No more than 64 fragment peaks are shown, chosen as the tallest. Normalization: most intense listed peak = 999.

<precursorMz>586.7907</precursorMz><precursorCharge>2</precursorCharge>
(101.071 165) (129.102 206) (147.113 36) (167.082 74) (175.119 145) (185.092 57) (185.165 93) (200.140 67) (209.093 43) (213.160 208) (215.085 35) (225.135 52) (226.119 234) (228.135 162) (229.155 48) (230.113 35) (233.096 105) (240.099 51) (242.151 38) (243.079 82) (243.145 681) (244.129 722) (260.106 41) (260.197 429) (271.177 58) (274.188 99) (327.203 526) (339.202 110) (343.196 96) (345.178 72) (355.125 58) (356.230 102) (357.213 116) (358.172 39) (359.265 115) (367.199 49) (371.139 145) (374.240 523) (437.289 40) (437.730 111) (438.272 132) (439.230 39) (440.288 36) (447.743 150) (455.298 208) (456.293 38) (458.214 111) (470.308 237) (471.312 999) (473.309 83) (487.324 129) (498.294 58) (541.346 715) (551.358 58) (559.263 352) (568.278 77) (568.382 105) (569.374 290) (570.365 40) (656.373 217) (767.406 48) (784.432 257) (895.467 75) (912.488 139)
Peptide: EMQQDPAVVR, confident, 99%
Mods: none
Formula: C48H81N15O17S
Share of listed intensity explained: 23%
Cleavages seen: 6 of 9
Observed mass: 1171.567 Da
Ion assignments:
mz,ion
541.346,y5
784.432,y7
656.373,y6
101.071,immonium Q
447.743,y8-H2O^2
371.139,b3-H2O
175.119,y1
912.488,y8
233.096,a2
356.230,y3-NH3
274.188,y2
243.079,b2-H2O
895.467,y8-NH3
271.177,y5^2
767.406,y7-NH3

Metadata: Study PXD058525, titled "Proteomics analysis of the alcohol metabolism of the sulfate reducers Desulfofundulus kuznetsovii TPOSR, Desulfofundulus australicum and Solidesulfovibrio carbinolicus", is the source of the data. Experimental condition: organism: Desulfofundulus kuznetsovii; strain: TPOSR; material: cells; genotype: wild type; treatment: electron donor: butanol; dose: 5 mM; medium: sulfate basal medium with cobalt and vitamin B12; time: mid-exponential phase; setting: 55 °C. The peptides result from digestion with trypsin. Fragmentation by HCD; spectra measured on Orbitrap Exploris 480.